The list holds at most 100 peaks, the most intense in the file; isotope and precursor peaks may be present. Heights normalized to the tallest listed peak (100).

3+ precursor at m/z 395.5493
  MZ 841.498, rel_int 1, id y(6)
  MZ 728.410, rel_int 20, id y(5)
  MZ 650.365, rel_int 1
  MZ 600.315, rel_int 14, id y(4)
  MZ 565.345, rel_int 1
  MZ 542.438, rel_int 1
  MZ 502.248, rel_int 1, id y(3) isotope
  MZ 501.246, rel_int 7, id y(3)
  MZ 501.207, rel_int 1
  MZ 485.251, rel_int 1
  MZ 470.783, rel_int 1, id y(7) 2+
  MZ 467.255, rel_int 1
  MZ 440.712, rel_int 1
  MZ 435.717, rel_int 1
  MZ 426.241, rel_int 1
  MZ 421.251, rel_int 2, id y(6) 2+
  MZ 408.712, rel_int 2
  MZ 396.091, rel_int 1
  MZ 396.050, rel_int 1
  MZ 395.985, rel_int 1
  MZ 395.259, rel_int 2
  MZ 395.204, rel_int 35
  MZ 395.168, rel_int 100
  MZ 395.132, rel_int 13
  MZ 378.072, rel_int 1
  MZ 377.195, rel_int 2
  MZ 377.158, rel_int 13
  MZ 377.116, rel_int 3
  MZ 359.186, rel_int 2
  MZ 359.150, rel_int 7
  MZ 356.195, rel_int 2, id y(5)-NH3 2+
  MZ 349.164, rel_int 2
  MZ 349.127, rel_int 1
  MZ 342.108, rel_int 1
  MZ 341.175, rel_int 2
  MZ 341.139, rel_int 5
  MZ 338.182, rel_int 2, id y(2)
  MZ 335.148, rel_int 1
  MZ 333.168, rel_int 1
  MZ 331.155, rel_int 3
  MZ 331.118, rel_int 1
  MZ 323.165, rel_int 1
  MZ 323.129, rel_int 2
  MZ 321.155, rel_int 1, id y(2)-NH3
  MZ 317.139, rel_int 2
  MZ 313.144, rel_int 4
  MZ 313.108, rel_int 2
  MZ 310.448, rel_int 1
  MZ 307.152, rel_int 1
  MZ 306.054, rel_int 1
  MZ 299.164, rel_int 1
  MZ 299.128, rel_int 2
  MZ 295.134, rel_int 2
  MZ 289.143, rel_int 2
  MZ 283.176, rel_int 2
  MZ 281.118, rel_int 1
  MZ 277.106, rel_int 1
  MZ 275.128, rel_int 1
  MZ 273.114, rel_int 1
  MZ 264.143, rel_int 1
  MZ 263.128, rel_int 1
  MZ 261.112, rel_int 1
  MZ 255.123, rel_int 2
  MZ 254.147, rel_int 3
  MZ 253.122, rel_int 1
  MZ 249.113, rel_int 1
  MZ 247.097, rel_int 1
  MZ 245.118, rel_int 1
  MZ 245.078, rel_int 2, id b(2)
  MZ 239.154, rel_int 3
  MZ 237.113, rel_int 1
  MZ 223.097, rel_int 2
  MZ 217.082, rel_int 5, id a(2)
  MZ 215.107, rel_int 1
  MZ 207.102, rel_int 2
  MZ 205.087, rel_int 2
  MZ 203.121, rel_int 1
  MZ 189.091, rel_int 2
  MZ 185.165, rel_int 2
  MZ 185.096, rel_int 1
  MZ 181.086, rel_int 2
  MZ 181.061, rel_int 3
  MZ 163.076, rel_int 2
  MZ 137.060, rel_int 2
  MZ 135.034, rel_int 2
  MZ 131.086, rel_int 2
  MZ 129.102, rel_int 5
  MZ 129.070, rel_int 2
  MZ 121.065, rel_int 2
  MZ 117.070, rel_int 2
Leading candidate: DEVIKVYRY 99%
Modified residues: none
Elemental formula: C55H85N13O16
Share of listed intensity explained: 17%
Bonds covered: 6 of 8
Protein: Aldehyde dehydrogenase X, mitochondrial (ALDH1B1, P30837)
Location: 140-148
Precursor neutral mass: 1183.626 Da
Residues whose order the peaks leave open: D1-E2, R8-Y9

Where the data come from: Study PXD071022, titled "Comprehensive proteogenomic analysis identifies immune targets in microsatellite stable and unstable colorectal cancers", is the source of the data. The biological source of the sample is Homo sapiens. Recorded for this sample: material: primary tumor tissue (rectum); clinical group: rectum adenocarcinoma; extract: HLA class I peptides (W6/32 immunoprecipitation). The workflow contained no protease digestion step. Spectra were acquired on Orbitrap Ascend.